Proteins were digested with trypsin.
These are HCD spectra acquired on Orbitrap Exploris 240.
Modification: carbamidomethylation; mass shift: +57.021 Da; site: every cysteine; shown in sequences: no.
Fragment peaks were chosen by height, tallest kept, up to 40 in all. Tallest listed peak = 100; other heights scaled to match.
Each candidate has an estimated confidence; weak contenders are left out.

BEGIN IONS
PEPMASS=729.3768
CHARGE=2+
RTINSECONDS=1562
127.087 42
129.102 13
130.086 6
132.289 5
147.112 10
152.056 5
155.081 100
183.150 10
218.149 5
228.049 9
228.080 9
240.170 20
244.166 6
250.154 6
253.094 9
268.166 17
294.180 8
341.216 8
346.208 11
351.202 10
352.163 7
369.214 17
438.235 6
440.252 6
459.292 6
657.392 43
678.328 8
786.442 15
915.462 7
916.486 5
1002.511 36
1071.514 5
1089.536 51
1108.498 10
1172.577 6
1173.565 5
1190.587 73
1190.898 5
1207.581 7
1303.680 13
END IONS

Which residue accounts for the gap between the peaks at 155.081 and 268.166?
That is a gap of 113.085, so it matches leucine or isoleucine (L/I) (residue mass 113.084).

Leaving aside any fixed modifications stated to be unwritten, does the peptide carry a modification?
No modifications to list.

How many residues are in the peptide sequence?
A total of 14 residues.

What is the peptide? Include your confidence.
GPITSSEEPTLQAK (0.99)

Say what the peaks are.
- 127.087: a2
- 129.102: y1-H2O
- 130.086: y1-NH3
- 147.112: y1
- 155.081: b2
- 218.149: y2
- 240.170: a3
- 250.154: b3-H2O
- 268.166: b3
- 341.216: a4
- 346.208: y3
- 351.202: b4-H2O
- 369.214: b4
- 438.235: b5-H2O
- 440.252: internal PTLQ
- 459.292: y4
- 657.392: y6
- 786.442: y7
- 1002.511: y9
- 1089.536: y10
- 1172.577: y11-H2O
- 1173.565: y11-NH3
- 1190.587: y11
- 1303.680: y12

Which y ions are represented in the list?
y1, y2, y3, y4, y6, y7, y9, y10, y11 and y12.

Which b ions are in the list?
b2, b3 and b4.

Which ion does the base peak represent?
Peak m/z 155.081 -> b2: the first 2 residues (GP), charge 1+.